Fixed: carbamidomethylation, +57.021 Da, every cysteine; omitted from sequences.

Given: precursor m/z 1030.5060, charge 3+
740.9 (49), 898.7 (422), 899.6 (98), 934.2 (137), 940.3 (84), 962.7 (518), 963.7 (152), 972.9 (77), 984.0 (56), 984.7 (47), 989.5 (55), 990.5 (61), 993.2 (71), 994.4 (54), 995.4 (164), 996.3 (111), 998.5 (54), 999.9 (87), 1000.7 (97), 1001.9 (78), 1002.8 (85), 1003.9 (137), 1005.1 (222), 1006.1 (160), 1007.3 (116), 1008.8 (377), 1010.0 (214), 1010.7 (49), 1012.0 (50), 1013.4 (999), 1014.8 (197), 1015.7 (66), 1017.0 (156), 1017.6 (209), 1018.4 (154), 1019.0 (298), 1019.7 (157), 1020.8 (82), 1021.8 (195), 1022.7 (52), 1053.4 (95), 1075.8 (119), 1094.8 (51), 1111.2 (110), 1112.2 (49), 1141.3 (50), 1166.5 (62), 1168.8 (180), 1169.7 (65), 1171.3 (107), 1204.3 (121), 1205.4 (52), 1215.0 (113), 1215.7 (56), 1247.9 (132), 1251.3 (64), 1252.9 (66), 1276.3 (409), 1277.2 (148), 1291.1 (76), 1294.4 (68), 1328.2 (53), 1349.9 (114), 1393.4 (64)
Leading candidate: (ac)-MMSFGSADALLGAPFAPLHGGGSLHYSLSR (confident, 99%)
Modified residues: acetylation on the N-terminus
Calculated monoisotopic mass: 3088.4899 Da
Mass error: +2.0 ppm
Share of listed intensity explained: 32%
Backbone bonds with an ion: 12 of 29
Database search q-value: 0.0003
Protein: Neurofilament heavy polypeptide (Nefh, P19246)
Protein positions: 1-30
Protein's organism: Mus musculus
Measured neutral mass: 3088.496 Da
Peak identities: y17++ = 898.7, y18++ +A = 934.2, y20++ +LG = 1019.0, y21++ +L = 1075.8, y22++ +A = 1111.2, y23++ +D = 1168.8, y24++ +A = 1204.3, y25++ +S = 1247.9, y26++ +G = 1276.3, y27++ +F = 1349.9, y28++ +S = 1393.4, b9 = 940.3, b10 +L = 1053.4, b11 +L = 1166.5, y19++ or y8 = 962.7

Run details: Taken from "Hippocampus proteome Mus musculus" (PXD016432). Species of origin: Mus musculus. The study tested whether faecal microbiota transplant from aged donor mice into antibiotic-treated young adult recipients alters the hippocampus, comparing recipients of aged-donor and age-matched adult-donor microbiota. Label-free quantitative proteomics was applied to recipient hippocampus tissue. Protease: trypsin. Spectra were acquired by CID fragmentation; the instrument was Orbitrap Fusion ETD. Expect fragment mass errors of up to 0.5 m/z.